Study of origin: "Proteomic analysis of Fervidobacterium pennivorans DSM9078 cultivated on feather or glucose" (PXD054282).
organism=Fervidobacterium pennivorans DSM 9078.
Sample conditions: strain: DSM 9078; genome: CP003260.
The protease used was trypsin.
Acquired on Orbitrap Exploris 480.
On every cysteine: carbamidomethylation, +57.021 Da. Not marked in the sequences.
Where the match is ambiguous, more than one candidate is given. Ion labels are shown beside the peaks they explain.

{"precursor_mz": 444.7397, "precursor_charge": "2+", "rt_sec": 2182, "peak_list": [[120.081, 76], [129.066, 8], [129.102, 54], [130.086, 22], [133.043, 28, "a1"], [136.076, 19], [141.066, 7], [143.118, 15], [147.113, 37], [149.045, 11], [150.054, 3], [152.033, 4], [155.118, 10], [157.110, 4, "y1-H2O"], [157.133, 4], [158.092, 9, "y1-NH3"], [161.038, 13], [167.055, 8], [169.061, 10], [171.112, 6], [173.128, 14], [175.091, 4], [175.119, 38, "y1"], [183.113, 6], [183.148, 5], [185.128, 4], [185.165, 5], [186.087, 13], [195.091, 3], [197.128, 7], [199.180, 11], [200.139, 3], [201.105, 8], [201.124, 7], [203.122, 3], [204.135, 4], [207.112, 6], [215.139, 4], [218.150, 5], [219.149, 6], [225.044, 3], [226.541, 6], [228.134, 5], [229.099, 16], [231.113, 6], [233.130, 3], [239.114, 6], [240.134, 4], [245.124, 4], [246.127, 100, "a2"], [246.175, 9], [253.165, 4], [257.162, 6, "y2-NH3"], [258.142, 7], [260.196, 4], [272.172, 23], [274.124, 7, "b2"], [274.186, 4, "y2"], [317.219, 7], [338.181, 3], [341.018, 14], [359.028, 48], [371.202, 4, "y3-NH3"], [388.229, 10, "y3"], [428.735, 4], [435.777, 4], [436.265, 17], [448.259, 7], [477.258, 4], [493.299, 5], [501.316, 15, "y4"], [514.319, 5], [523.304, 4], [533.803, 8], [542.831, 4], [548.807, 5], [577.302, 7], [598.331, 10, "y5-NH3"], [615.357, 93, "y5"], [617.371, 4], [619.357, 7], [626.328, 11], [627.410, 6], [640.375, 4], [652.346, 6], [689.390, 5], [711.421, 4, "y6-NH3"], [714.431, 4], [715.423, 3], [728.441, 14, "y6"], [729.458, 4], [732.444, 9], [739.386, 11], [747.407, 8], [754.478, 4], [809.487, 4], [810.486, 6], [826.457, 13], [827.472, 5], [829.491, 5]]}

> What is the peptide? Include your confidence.
CINLNVR 0.99

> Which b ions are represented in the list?
b2.

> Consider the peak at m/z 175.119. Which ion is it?
Identity of m/z 175.119: y1 - the last residue (R), charge 1+.

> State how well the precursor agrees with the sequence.
The computed m/z is 444.7396; the error is therefore +0.1 ppm.

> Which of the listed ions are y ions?
y1, y2, y3, y4, y5 and y6.